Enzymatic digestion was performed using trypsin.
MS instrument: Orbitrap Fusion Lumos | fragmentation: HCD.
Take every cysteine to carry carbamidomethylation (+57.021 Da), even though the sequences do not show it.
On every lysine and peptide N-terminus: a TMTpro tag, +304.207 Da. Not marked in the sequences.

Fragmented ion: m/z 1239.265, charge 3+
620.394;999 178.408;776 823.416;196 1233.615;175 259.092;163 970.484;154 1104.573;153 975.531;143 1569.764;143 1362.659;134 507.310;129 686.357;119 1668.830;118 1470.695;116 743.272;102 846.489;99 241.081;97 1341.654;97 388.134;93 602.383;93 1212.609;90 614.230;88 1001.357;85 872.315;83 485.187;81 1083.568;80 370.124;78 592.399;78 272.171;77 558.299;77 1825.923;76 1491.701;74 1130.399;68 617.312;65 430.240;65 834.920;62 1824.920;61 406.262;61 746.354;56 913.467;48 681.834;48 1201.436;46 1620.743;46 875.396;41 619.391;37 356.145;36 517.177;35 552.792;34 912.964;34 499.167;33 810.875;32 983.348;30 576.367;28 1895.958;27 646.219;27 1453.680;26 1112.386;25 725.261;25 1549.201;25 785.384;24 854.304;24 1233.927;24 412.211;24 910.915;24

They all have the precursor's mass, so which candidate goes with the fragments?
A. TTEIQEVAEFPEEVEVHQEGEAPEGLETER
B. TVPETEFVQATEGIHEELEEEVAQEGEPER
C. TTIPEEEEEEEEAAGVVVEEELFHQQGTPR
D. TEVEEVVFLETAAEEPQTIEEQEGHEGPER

(C)
The counts of b and y ions that match are 2 for A, 2 for B, 28 for C and 1 for D.

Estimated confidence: 99%
Peak annotations:
  241.081 int. EE-18
  259.092 int. EE
  272.171 y2
  356.145 int. PEE
  370.124 int. EEE-18
  388.134 int. EEE
  406.262 b1
  412.211 y7^2+
  430.240 y4
  485.187 int. PEEE
  507.310 b2
  517.177 int. EEEE
  558.299 y5
  592.399 a3
  602.383 b3-18
  614.230 int. PEEEE
  620.394 b3
  686.357 y6
  743.272 int. PEEEEE
  785.384 y13^2+
  823.416 y7
  834.920 y14^2+
  846.489 b5
  912.964 y16^2+
  913.467 y16^2+ iso1
  970.484 y8
  975.531 b6
  1083.568 y9
  1104.573 b7
  1212.609 y10
  1233.615 b8
  1341.654 y11
  1362.659 b9
  1453.680 y12-17
  1470.695 y12
  1491.701 b10
  1569.764 y13
  1620.743 b11
  1668.830 y14
  1824.920 y16
  1825.923 y16 iso1
  1895.958 y17